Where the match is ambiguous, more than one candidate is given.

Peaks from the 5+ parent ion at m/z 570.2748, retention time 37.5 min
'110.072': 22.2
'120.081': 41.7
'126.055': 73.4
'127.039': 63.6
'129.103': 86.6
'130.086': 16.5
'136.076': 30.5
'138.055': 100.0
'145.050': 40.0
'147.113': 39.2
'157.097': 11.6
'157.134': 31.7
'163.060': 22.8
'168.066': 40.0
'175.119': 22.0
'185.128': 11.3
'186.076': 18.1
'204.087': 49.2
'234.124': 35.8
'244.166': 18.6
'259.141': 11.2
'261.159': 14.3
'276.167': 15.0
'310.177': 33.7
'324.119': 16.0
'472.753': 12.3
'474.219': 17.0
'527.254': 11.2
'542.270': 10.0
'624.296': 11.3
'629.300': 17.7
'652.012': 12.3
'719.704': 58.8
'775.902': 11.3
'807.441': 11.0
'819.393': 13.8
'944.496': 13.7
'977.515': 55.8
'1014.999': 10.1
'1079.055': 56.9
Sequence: KFLN(+892.32)ESYKHEQVYIR picked at isotope +1
Certainty: very likely, 90%
Theoretical neutral mass: 2845.3281 Da; Intensity explained: 49%; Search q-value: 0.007
Fragment ions: HexNAc fragment oxonium at 138.06, Y1 3+ at 719.70, Y1 2+ at 1079.06, Y0 2+ at 977.52, HexNAc oxonium at 204.09, imm(F) at 120.08, HexNAc-2H2O oxonium at 168.07, imm(Y) at 136.08, imm(H) at 110.07, y1 at 175.12, HexNAc-H2O oxonium at 186.08, b2 at 276.17, FL internal at 261.16, y7 at 944.50, y7 2+ at 472.75, Y0 3+ at 652.01, b2-NH3 at 259.14, y6 at 807.44

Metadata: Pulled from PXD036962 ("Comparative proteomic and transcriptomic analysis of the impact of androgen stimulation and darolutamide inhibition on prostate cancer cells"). Sample: Homo sapiens. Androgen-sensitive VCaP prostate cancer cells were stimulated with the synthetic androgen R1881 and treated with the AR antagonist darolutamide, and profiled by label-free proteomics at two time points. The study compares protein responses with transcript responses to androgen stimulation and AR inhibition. Sample details: strain: VCaP; material: prostate cancer cell line. Proteolytic enzyme: trypsin. Instrument = Q Exactive Plus; fragmentation = HCD.